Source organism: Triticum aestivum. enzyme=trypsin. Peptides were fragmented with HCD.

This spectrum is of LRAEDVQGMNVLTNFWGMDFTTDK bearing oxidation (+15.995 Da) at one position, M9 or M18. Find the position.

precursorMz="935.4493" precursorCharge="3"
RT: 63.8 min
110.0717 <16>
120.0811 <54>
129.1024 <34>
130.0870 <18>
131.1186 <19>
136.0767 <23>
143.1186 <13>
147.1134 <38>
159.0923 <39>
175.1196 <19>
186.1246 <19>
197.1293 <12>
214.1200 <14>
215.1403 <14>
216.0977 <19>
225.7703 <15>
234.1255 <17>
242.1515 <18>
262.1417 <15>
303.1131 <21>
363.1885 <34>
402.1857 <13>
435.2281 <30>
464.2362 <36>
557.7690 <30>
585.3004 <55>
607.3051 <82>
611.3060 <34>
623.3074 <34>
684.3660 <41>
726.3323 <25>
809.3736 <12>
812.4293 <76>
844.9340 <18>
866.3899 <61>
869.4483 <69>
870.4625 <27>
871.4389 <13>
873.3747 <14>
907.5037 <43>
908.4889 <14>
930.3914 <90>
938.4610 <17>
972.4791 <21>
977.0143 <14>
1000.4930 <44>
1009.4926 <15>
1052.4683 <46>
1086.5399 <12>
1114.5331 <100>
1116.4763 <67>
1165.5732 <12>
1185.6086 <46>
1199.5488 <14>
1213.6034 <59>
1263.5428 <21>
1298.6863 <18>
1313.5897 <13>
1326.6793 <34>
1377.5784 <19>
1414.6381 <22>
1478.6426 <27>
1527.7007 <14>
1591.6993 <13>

The observation of b11^2+ at 607.3051, y8 at 930.3914 and b10 at 1114.5331 is consistent with M18 and inconsistent with M9. Result: site M18, LRAEDVQGMNVLTNFWGM[Oxidation]DFTTDK.

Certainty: 90%
Peak identities: imm F = 120.0811, y1-H2O = 129.1024, y1-NH3 = 130.0870, y1 = 147.1134, imm W = 159.0923, internal-NV-CO = 186.1246, internal-LT-H2O = 197.1293, internal-NV = 214.1200, internal-LT = 215.1403, internal-TN = 216.0977, y2 = 262.1417, internal-GMN = 303.1131, y3 = 363.1885, b8^2+ = 435.2281, y4 = 464.2362, b10^2+ = 557.7690, b5 = 585.3004, b11^2+ = 607.3051, y5 = 611.3060, b6 = 684.3660, y6 = 726.3323, y7-CH4SO = 809.3736, b7 = 812.4293, b15^2+ = 844.9340, y8-CH4SO = 866.3899, b8 = 869.4483, y7 = 873.3747, y8 = 930.3914, b9 = 1000.4930, y18-NH3^2+ = 1052.4683, a10 = 1086.5399, b10 = 1114.5331, y9 = 1116.4763, a11 = 1185.6086, b11 = 1213.6034, y10 = 1263.5428, a12 = 1298.6863, y11-CH4SO = 1313.5897, b12 = 1326.6793, y11 = 1377.5784, y12-CH4SO = 1414.6381, y12 = 1478.6426, y13 = 1591.6993